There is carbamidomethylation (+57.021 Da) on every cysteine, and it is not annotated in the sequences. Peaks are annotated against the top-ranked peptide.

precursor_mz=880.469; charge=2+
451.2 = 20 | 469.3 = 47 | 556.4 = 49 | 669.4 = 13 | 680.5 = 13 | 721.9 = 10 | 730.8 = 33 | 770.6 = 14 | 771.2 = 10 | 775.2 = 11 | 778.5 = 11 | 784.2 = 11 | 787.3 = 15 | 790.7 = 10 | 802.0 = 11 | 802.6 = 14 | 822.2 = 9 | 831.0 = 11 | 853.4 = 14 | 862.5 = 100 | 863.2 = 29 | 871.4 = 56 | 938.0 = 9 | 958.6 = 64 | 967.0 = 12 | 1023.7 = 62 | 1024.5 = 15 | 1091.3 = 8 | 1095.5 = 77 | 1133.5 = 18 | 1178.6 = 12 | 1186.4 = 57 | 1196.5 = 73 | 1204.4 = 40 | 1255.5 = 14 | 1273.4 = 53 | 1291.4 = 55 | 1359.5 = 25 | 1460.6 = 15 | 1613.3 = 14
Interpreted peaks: 469.3 -> y5, 556.4 -> y6, 669.4 -> y7, 770.6 -> y8, 958.6 -> y10, 1095.5 -> y11, 1196.5 -> y12, 1359.5 -> y13, 680.5 -> y13^2, 1460.6 -> y14, 730.8 -> y14^2, 787.3 -> y15^2, 831.0 -> y16^2, 802.0 -> b7, 1091.3 -> b10, 1204.4 -> b11, 1291.4 -> b12, 451.2 -> y5-H2O, 853.4 -> y9-H2O, 1178.6 -> y12-H2O, 721.9 -> y14-H2O^2, 778.5 -> y15-H2O^2, 784.2 -> b7-H2O, 1186.4 -> b11-H2O
Best hit: VSLTYTHSTTLSPGPAK
ID confidence: almost certain, 99%
Cleavages seen: 11 of 16
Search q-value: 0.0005
Protein: Outer envelope pore protein 24, chloroplastic (OEP24, Q75IQ4)
Residues: 85-101
Measured neutral mass: 1758.923 Da
Order not fixed by the main ion series: S8-T9, P13-K17

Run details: The sample analysed here came from Oryza sativa. Shotgun proteogenomics of undifferentiated cultured rice cells to build a proteome database that maps peptides to the rice genome and finds novel gene features. Tryptic digests were analysed unfractionated or after strong cation exchange or isoelectric focusing fractionation. The sample: material: undifferentiated cultured cells; extract: tryptic digest; fraction: IEF fraction 5. Digestion was done with trypsin. Run on LTQ Orbitrap. Fragments were measured at unit resolution, so match them within 0.5 m/z.